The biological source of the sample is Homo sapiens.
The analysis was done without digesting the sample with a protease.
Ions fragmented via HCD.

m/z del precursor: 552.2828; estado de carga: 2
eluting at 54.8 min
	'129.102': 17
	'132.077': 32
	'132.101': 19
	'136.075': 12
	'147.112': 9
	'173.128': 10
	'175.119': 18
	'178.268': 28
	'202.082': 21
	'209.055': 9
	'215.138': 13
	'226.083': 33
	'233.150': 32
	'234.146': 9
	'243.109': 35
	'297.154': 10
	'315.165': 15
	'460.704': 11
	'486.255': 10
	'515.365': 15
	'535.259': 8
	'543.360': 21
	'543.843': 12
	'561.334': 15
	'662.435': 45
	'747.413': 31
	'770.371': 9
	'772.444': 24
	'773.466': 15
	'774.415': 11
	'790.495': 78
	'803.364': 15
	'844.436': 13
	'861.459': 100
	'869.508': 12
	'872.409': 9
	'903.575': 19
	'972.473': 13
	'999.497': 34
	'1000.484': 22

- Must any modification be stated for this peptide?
  None.

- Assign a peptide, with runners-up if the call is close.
  NQNWRATTL - firm

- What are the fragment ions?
  y1 = 132.101, y2-H2O = 215.138, b2-NH3 = 226.083, y2 = 233.150, b2 = 243.109, y8-H2O 2+ = 486.255, y5 = 561.334, y6 = 747.413, b6 = 770.371, y7-NH3 = 844.436, y7 = 861.459, b8 = 972.473
Probable co-eluting peptide: NSIQFVIKR (2+, m/z 552.83): y1 = 175.119, b2 = 202.082, b3 = 315.165, y4 = 515.365, y5 = 662.435, y6 = 790.495, y7 = 903.575